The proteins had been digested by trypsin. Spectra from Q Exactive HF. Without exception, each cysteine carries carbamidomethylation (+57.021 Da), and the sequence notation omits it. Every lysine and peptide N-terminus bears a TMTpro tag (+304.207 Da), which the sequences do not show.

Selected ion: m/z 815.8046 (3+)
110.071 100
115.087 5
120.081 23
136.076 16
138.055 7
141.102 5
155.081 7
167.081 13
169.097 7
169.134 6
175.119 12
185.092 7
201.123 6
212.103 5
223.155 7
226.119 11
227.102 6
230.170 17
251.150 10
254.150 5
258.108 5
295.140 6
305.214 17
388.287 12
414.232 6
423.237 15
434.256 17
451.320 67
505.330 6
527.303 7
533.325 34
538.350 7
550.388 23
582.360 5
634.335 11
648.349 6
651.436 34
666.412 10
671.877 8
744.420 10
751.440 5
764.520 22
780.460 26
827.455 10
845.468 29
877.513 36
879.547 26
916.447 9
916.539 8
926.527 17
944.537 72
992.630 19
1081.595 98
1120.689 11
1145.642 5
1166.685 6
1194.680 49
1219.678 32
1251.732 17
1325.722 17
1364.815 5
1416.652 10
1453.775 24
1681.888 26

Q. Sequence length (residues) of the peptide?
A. It has 16 residues.

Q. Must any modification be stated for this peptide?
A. No, nothing to report.

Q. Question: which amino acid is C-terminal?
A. Lysine, K.

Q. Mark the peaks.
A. 110.071 [Imm-H], 201.123 [TV internal], 212.103 [PN internal], 223.155 [HL-CO internal], 251.150 [HL internal], 305.214 [intact tag], 434.256 [b1], 451.320 [y1], 505.330 [a2], 533.325 [b2], 550.388 [y2], 651.436 [y3], 744.420 [b4], 751.440 [y10^2+], 764.520 [y4], 827.455 [b5-H2O], 845.468 [b5], 879.547 [y5], 916.539 [a6], 926.527 [b6-H2O], 944.537 [b6], 992.630 [y6], 1081.595 [b7], 1120.689 [y7], 1166.685 [a8], 1194.680 [b8], 1251.732 [y8], 1325.722 [b9], 1364.815 [y9], 1453.775 [b10], 1681.888 [b12]

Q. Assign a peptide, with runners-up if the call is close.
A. EVPNTVHLMQLDITVK (confidence 99%)

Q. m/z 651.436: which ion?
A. m/z: 651.436 | Ion: y3 | Description: the last 3 residues (TVK), charge 1+

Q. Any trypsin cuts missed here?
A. No missed cleavages.